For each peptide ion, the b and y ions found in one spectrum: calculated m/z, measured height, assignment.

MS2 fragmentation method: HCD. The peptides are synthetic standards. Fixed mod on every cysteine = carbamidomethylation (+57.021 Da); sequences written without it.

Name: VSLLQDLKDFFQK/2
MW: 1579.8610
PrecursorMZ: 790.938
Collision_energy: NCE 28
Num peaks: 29
147.11 371 y1
187.11 158 b2
275.17 361 y2
300.19 570 b3
413.28 357 b4
422.24 254 y3
541.33 149 b5
569.31 590 y4
580.32 27 b10^2+
584.80 265 y9^2+
641.35 826 y10^2+
653.86 24 b11^2+
656.36 252 b6
684.34 387 y5
697.89 970 y11^2+
717.89 64 b12^2+
741.40 999 y12^2+
769.45 169 b7
812.43 483 y6
897.54 36 b8
925.51 424 y7
1012.57 507 b9
1040.54 864 y8
1159.64 243 b10
1168.60 912 y9
1281.68 336 y10
1306.70 269 b11
1394.77 32 y11
1434.76 197 b12

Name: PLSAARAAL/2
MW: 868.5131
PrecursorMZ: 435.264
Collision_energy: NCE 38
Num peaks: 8
132.10 188 y1
211.14 83 b2
369.72 54 b8^2+
501.31 47 y5
572.35 86 y6
596.35 40 b6
659.38 999 y7
772.47 475 y8

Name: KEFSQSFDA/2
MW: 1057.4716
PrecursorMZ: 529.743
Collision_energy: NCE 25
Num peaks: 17
205.08 999 y2
258.14 55 b2
310.66 12 b5^2+
352.15 120 y3
354.17 89 b6^2+
405.21 374 b3
427.71 19 b7^2+
439.18 112 y4
485.22 239 b8^2+
492.25 110 b4
567.24 50 y5
620.30 387 b5
654.27 70 y6
707.34 582 b6
801.34 29 y7
854.40 705 b7
969.43 508 b8

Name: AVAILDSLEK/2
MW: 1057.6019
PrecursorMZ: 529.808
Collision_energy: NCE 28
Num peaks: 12
147.11 72 y1
171.11 452 b2
242.15 298 b3
276.16 20 y2
355.23 92 b4
468.32 24 b5
476.27 62 y4
494.29 24 y9^2+
591.30 171 y5
704.38 558 y6
817.47 307 y7
888.50 999 y8

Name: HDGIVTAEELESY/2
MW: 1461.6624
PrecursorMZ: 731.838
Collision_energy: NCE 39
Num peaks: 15
182.08 999 y1
253.09 400 b2
269.11 552 y2
310.11 301 b3
312.16 47 b6^2+
347.68 11 b7^2+
412.20 24 b8^2+
423.20 619 b4
522.27 458 b5
623.31 192 b6
694.35 318 b7
823.39 403 b8
952.44 531 b9
1065.52 64 b10
1194.56 23 b11

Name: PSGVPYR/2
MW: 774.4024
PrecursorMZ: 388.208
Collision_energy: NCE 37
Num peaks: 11
175.12 400 y1
185.09 99 b2
242.11 170 b3
296.17 9 y5^2+
338.18 39 y2
341.18 34 b4
435.24 408 y3
438.23 2 b5
534.30 38 y4
591.32 313 y5
678.36 999 y6

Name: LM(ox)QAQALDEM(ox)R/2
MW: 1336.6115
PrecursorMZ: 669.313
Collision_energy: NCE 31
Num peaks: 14
175.12 241 y1
261.13 715 b2
389.19 507 b3
451.20 285 y3
460.22 260 b4
539.25 126 y9^2+
566.22 538 y4
588.28 191 b5
612.77 222 y10^2+
679.31 561 y5
750.35 675 y6
878.40 756 y7
949.44 825 y8
1077.50 999 y9

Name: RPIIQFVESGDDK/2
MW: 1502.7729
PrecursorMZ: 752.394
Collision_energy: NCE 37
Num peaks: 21
147.11 546 y1
254.16 44 b2
262.14 999 y2
367.25 74 b3
377.17 152 y3
378.23 29 b6^2+
434.19 210 y4
480.33 141 b4
521.22 428 y5
608.39 314 b5
650.26 174 y6
749.33 39 y7
755.46 404 b6
854.52 273 b7
896.40 39 y8
983.57 389 b8
1070.60 61 b9
1127.62 99 b10
1242.65 524 b11
1347.68 41 y12
1357.67 280 b12

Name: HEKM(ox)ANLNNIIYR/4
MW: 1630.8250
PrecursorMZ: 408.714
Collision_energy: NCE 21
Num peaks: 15
175.12 62 y1
226.14 22 y3^2+
267.11 14 b2
282.68 12 y4^2+
338.18 438 y2
356.83 14 b9^3+
364.16 12 b6^2+
420.71 39 b7^2+
451.27 999 y3
453.26 25 y7^2+
477.73 160 b8^2+
534.75 986 b9^2+
564.35 27 y4
591.29 72 b10^2+
727.32 5 b6

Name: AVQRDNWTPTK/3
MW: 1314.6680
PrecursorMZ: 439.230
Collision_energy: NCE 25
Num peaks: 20
147.11 29 y1
171.11 94 b2
173.11 9 y3^2+
223.63 2 y4^2+
228.14 2 b4^2+
248.16 19 y2
316.67 3 y5^2+
345.21 158 y3
435.71 12 b7^2+
446.26 71 y4
509.26 53 y8^2+
570.30 11 b5
573.29 999 y9^2+
622.82 105 y10^2+
632.34 21 y5
684.34 34 b6
746.38 9 y6
861.41 4 y7
870.42 11 b7
971.47 4 b8

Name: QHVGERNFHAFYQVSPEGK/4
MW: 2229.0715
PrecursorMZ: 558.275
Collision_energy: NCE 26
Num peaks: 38
147.11 35 y1
204.13 282 y2
215.62 76 y4^2+
259.13 122 y5^2+
266.12 33 b2
308.67 41 y6^2+
333.18 41 y3
354.18 38 b6^2+
365.19 24 b3
369.18 50 b9^3+
372.70 34 y7^2+
392.86 78 b10^3+
430.23 714 y4
441.88 62 b11^3+
454.23 89 y8^2+
496.24 297 b12^3+
517.26 999 y5
527.76 29 y9^2+
538.92 197 b13^3+
551.26 43 b5
553.27 131 b9^2+
560.61 12 y14^3+
571.95 30 b14^3+
588.79 224 b10^2+
600.96 13 b15^3+
616.33 804 y6
622.64 86 y16^3+
655.66 130 y17^3+
662.32 221 b11^2+
676.32 13 b17^3+
701.34 72 y18^3+
743.85 355 b12^2+
807.88 276 b13^2+
857.42 44 b14^2+
900.93 15 b15^2+
907.45 222 y8
968.47 11 b8
1054.52 36 y9